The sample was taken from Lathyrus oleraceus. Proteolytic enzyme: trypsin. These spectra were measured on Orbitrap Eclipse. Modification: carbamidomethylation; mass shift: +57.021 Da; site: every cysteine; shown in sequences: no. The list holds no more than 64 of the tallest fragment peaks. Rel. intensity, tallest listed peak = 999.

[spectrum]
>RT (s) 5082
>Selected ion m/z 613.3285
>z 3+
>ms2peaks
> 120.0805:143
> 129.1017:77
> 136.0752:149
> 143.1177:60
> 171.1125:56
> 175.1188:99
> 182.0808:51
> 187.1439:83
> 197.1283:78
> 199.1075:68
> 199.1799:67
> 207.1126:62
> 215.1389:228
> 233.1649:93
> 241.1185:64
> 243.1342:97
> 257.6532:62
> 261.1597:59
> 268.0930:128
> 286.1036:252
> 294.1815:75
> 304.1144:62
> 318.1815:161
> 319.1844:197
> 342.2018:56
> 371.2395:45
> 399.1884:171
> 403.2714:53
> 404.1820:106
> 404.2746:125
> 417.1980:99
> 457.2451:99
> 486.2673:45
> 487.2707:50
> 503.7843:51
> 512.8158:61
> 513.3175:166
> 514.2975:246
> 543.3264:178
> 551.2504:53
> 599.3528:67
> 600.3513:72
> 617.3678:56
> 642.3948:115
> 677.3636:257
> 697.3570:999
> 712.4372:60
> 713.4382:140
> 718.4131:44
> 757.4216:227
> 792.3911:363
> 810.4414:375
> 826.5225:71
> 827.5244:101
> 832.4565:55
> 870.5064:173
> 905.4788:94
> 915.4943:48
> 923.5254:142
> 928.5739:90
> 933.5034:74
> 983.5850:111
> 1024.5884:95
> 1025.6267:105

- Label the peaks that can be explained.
  y1 +R	175.1188
y4 +PIE	514.2975
y4²⁺	257.6532
y5 +Y	677.3636
y6 +D	792.3911
y7 +L	905.4788
b5	617.3678
b6 +T	718.4131
b7 +N	832.4565
b8 +T	933.5034
b4-H2O	486.2673
b5-H2O	599.3528
b8-H2O	915.4943
F immonium	120.0805
Y immonium	136.0752

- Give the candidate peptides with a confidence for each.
  1. KIDFLTNTLDYPIER - 0.99

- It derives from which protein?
  Uncharacterized protein (KIW84_020891, A0A9D4Y6B5, Pisum sativum), residues 498 to 512.